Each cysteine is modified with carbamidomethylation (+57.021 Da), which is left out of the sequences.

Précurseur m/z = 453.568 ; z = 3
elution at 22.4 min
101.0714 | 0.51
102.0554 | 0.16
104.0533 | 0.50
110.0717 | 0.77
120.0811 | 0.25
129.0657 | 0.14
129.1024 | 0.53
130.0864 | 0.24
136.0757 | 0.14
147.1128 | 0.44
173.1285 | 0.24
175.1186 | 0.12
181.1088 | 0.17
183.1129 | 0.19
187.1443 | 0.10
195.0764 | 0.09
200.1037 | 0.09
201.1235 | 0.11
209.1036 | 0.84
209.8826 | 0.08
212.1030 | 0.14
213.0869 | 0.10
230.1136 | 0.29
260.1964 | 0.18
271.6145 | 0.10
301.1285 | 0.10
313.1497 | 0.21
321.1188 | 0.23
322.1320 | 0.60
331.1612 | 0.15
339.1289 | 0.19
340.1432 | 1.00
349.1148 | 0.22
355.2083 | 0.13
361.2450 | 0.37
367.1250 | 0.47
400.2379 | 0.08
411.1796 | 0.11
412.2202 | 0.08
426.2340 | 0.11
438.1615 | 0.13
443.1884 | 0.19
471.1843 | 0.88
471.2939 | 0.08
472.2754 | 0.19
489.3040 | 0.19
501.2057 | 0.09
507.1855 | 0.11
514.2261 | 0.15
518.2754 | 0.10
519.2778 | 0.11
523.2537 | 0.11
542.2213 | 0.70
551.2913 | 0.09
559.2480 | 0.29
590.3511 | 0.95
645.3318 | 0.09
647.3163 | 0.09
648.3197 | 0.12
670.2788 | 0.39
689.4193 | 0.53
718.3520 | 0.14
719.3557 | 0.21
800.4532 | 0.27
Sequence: HAMMAQVTQTLK (0.99)
Modifications: none
Annotated peaks:
ion	m/z
immonium Q	101.0714
immonium M	104.0533
immonium H	110.0717
y1-H2O	129.1024
y1-NH3	130.0864
y1	147.1128
internal-VT-CO	173.1285
a2	181.1088
internal-VT-H2O	183.1129
internal-AQ	200.1037
internal-VT	201.1235
b2	209.1036
internal-TQ-H2O	212.1030
internal-TQ	230.1136
y2	260.1964
b5^2+	271.6145
internal-TQT-H2O	313.1497
b3-H2O	322.1320
internal-TQT	331.1612
b3	340.1432
y3	361.2450
y7-H2O^2+	400.2379
a4	443.1884
b4	471.1843
y4-H2O	471.2939
y4-NH3	472.2754
y4	489.3040
a5	514.2261
b5	542.2213
y5	590.3511
b6	670.2788
y6	689.4193
y7-NH3	800.4532

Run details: Origin (species): Ursus arctos arctos. The sample: material: blood plasma (EDTA); extract: 50K MWCO filter permeate. Proteins were proteolysed with trypsin. Recorded with HCD fragmentation (instrument: Q Exactive HF).